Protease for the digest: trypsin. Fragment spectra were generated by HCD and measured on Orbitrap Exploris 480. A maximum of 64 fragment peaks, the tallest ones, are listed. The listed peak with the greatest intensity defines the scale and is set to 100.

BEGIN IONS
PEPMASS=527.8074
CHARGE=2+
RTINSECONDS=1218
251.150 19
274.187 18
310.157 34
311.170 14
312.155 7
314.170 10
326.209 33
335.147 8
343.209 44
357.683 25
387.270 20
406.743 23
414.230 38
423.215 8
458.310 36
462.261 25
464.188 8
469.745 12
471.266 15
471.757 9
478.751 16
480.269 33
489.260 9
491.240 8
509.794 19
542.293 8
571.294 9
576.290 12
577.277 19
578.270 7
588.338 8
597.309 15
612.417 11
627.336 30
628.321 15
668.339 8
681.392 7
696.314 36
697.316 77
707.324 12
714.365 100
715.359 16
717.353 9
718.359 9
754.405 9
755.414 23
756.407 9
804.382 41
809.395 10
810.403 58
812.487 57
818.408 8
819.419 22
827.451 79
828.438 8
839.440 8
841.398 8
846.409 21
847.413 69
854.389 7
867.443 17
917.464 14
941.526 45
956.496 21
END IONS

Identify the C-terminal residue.
That is arginine (R).

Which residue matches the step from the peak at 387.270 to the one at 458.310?
The gap amounts to 71.040; the matching residue is alanine (A) at residue mass 71.037.

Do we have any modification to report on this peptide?
Yes, biotinylation on K3.

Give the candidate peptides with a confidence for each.
IEK[+226.0776]ALVR
Match confidence: 0.90

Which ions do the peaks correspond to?
y2 at 274.187 | y3 at 387.270 | y5^2+ at 406.743 | y4 at 458.310 | y6-18^2+ at 462.261 | y6^2+ at 471.266 | b3 at 597.309 | b4 at 668.339 | y5 at 812.487 | y6 at 941.526

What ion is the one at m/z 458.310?
m/z: 458.310 | Ion: y4 | Description: the last 4 residues (ALVR), charge 1+

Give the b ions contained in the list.
b3 and b4.

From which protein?
Conjugal transfer protein TraR (HNV28_30380, A0A4Y6C8V3), residues 69 to 75 (shared; other genes: 2).